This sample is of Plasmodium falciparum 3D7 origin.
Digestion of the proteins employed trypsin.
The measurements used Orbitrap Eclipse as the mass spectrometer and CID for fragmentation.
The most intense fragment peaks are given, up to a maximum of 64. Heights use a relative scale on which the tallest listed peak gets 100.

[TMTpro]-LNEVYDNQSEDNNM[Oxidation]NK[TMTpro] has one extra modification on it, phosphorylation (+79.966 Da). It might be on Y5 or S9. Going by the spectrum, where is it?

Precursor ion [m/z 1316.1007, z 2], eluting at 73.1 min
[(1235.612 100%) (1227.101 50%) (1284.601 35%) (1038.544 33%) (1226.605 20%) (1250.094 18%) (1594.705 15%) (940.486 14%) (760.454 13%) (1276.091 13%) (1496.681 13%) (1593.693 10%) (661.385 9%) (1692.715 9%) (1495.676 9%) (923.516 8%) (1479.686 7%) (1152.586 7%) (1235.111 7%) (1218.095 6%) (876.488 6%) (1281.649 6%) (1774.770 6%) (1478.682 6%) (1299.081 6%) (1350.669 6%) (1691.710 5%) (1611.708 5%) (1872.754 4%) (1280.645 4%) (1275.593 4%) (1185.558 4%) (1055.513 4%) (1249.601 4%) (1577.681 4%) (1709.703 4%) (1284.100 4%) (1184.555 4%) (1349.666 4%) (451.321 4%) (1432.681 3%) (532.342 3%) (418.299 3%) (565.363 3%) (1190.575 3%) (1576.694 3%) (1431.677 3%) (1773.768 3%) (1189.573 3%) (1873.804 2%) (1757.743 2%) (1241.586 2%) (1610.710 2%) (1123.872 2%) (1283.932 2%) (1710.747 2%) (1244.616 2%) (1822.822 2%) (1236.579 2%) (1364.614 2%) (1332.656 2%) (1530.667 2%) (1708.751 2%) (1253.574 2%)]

Site assignment: S9 ([TMTpro]-LNEVYDNQS[Phospho]EDNNM[Oxidation]NK[TMTpro]). Ion(s) b_5 at 923.516, b_6 at 1038.544 and b_7 at 1152.586: match for S9, no match for Y5.

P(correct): 0.99
Peak annotations:
y_1 451.321
y_2 565.363
y_5 940.486
y_6 1055.513
y_7 1184.555
b_1 418.299
b_2 532.342
b_3 661.385
b_4 760.454
b_5 923.516
b_6 1038.544
b_7 1152.586
b_8 1280.645
b_10 1576.694
b_11 1691.710
y_5-CH4SO 876.488
y_8-H3PO4 1253.574
y_10-H3PO4 1495.676
y_11-H3PO4 1610.710
y_12-H3PO4 1773.768
b_9-H3PO4 1349.666
precursor-CH4SO++ 1284.100
y_7 M+1 1185.558
b_8 M+1 1281.649
b_9-H3PO4 M+1 1350.669
y_10-H3PO4 M+1 1496.681
b_11 M+1 1692.715
y_12-H3PO4 M+1 1774.770